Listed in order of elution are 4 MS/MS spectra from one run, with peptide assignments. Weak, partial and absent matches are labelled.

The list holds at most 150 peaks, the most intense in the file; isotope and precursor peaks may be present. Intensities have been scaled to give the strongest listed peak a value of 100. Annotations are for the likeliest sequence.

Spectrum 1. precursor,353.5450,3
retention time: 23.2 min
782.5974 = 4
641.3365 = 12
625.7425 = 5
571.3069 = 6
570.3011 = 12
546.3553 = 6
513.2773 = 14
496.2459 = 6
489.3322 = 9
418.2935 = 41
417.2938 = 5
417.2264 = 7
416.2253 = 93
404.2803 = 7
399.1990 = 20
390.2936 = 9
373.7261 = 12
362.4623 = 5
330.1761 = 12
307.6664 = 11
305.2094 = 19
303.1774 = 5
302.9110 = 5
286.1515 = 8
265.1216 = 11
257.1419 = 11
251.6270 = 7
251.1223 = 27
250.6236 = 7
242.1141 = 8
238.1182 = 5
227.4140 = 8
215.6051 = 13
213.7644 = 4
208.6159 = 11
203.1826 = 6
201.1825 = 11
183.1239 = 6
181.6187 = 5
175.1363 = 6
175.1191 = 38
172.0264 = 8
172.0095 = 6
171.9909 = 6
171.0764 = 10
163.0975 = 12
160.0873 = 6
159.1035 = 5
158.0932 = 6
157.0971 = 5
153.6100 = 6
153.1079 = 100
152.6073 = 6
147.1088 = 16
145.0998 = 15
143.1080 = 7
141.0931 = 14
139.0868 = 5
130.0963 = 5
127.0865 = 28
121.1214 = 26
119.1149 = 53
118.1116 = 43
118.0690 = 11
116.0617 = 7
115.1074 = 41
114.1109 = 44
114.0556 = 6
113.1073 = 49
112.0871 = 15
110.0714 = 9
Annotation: 175.12: y1 +R, 513.28: y5, 257.14: y5^2, 570.30: y6 +G, 641.34: y7 +A, 418.29: b1 +[+304.2054]-L, 489.33: b2 +A, 546.36: b3 +G, 158.09: y1-17, 496.25: y5-17, 112.09: R-17 immonium, 113.11: reporter ion, 114.11: reporter ion, 115.11: reporter ion, 118.11: reporter ion, 119.11: reporter ion, 121.12: reporter ion, 571.31: y6 13C
Top hit: [+304.2054]-LAGSGPPR
Assignment confidence: toss-up, 50%
Other contenders: something unlisted (toss-up, 50%)
Precursor neutral mass: 1057.613 Da

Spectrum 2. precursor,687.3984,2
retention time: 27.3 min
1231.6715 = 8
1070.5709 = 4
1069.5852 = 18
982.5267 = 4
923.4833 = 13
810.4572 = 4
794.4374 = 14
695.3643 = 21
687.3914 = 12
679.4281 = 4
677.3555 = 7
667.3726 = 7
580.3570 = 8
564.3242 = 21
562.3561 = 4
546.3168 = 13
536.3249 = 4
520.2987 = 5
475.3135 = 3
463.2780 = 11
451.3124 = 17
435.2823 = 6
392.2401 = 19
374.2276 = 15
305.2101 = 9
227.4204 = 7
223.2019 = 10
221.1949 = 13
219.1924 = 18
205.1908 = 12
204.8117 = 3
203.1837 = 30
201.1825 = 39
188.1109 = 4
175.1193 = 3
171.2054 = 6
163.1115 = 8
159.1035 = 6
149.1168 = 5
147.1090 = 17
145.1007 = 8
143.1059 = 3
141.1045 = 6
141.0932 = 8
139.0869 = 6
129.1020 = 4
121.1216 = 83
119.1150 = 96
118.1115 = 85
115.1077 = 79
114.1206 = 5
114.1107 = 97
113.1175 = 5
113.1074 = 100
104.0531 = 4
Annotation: 451.31: y1 +K[+304.2054], 580.36: y2 +E, 679.43: y3 +V, 810.46: y4 +M, 392.24: b1 +[+304.2054]-S, 463.28: b2 +A, 564.32: b3 +T, 695.36: b4 +M, 794.44: b5 +V, 923.48: b6 +E, 562.36: y2-18, 546.32: b3-18, 677.36: b4-18, 435.28: a2, 536.32: a3, 667.37: a4, 687.39: p^2, 104.05: M immonium, 305.21: whole tag, 113.11: reporter ion, 113.12: reporter ion, 114.11: reporter ion, 114.12: reporter ion, 115.11: reporter ion, 118.11: reporter ion, 119.12: reporter ion, 121.12: reporter ion
Top hit: [+304.2054]-SATMVEK[+304.2054]
Assignment confidence: very likely, 95%
Other contenders: none close
Modifications: an iTRAQ 8-plex tag on the N-terminus and an iTRAQ 8-plex tag on K7
Calculated monoisotopic mass: 1372.7846 Da
Precursor error: -1.7 ppm
Matched intensity: 73%
Precursor neutral mass: 1372.782 Da
Order not fixed by the main ion series: none

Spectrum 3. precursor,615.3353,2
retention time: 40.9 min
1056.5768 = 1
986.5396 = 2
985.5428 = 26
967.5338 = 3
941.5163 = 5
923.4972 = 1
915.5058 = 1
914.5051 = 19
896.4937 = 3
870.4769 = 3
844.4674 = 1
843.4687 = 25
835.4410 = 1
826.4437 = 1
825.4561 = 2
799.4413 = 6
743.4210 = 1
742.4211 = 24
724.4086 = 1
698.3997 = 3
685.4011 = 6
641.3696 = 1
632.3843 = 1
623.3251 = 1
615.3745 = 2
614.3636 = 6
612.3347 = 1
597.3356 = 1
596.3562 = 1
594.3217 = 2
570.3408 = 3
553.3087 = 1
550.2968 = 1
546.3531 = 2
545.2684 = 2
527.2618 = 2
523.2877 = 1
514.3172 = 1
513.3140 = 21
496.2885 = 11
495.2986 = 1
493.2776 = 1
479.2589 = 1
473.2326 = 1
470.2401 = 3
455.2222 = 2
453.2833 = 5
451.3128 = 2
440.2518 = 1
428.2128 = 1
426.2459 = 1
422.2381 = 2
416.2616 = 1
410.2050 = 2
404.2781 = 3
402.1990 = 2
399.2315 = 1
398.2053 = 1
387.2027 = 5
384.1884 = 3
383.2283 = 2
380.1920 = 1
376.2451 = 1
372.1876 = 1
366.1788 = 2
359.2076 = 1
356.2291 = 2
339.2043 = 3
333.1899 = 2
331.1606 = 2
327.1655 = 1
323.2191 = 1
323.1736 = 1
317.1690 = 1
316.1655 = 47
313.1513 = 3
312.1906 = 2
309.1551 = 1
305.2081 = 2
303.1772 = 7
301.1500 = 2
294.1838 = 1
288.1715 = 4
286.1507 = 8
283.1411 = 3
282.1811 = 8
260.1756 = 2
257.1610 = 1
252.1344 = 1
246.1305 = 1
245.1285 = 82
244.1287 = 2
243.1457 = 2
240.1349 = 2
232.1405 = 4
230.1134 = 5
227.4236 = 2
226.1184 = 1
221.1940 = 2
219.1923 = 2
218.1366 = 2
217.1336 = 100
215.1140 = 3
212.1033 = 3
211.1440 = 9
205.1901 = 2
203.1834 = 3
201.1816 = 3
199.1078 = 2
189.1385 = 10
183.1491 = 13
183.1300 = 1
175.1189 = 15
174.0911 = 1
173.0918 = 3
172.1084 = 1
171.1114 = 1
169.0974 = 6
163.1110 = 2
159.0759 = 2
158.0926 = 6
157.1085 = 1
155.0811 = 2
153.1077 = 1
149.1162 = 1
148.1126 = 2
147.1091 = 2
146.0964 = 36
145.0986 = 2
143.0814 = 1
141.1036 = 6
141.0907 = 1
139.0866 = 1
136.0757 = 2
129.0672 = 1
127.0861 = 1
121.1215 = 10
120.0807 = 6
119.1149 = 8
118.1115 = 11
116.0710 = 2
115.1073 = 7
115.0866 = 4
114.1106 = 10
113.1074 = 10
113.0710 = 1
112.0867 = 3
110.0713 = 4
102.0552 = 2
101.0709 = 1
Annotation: none made
Top hit: no confident match
Precursor neutral mass: 1228.656 Da

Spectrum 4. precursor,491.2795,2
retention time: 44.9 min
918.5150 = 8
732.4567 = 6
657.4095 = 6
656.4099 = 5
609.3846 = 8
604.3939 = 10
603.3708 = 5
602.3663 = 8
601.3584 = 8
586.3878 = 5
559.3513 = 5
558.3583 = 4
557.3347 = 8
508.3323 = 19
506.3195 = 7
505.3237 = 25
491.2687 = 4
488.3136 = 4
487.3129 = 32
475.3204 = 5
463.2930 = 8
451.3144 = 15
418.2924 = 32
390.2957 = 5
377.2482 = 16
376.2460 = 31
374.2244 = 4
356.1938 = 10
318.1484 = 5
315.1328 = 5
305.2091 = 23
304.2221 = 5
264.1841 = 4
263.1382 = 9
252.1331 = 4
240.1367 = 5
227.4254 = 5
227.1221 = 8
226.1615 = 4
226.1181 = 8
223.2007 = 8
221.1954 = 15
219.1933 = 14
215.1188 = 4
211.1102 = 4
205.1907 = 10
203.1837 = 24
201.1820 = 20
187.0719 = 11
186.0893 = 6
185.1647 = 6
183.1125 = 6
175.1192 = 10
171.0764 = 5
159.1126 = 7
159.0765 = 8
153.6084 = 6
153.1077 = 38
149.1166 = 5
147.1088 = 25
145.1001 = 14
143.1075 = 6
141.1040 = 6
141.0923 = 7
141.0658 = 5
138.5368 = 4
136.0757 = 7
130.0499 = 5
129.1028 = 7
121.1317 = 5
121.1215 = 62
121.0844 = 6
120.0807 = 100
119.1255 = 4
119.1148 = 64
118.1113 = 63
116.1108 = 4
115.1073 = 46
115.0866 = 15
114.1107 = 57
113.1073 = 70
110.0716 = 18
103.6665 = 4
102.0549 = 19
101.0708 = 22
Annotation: none made
Top hit: unassigned
Precursor neutral mass: 980.544 Da

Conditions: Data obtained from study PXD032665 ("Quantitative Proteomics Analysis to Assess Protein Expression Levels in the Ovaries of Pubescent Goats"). Organism of origin: Capra hircus. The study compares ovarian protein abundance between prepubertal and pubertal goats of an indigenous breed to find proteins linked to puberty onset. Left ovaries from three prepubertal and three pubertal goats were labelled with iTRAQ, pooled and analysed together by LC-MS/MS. Protease for the digest: trypsin. Instrument used: Q Exactive HF.